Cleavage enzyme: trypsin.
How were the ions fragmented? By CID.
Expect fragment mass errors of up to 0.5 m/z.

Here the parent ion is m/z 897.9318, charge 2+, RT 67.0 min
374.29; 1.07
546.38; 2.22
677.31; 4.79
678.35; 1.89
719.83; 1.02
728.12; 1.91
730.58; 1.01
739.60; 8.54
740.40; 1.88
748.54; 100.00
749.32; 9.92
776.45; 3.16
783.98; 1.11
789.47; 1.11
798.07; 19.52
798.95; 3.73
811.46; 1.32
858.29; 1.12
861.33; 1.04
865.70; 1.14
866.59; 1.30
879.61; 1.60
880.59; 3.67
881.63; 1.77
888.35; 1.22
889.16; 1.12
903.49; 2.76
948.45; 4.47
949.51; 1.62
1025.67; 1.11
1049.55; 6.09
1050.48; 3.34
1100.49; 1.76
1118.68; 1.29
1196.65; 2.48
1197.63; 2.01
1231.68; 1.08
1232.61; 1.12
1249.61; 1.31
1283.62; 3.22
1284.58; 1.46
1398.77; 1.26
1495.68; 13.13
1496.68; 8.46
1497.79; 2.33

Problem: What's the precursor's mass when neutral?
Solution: Neutral mass = 2 × (m/z − 1.00728) = 1793.849 Da.

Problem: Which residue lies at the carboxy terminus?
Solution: Lysine (K)

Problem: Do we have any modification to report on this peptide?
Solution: No, nothing to report.

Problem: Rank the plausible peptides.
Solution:
* VTVPDSFTGDVMGDLNK (0.99)

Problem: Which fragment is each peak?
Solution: 374.29 = y3; 546.38 = y5; 677.31 = y6; 678.35 = y6 M+1; 739.60 = y14-18^2; 748.54 = y14^2; 776.45 = y7; 798.07 = y15^2; 948.45 = y9; 949.51 = y9 M+1; 1049.55 = y10; 1050.48 = y10 M+1; 1196.65 = y11; 1197.63 = y11 M+1; 1249.61 = b12; 1283.62 = y12; 1284.58 = y12 M+1; 1495.68 = y14; 1496.68 = y14 M+1

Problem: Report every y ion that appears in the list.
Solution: y3, y5, y6, y7, y9, y10, y11, y12, y14 and y15.

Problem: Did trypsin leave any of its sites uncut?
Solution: No site was missed.

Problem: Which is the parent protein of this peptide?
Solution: Elongation factor G (SAMN02745229_02341, A0A1M5ZJ88, Butyrivibrio fibrisolvens), residues 603 to 619.

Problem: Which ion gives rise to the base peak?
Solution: That peak, m/z 748.54, is y14^2: the last 14 residues (PDSFTGDVMGDLNK), charge 2+.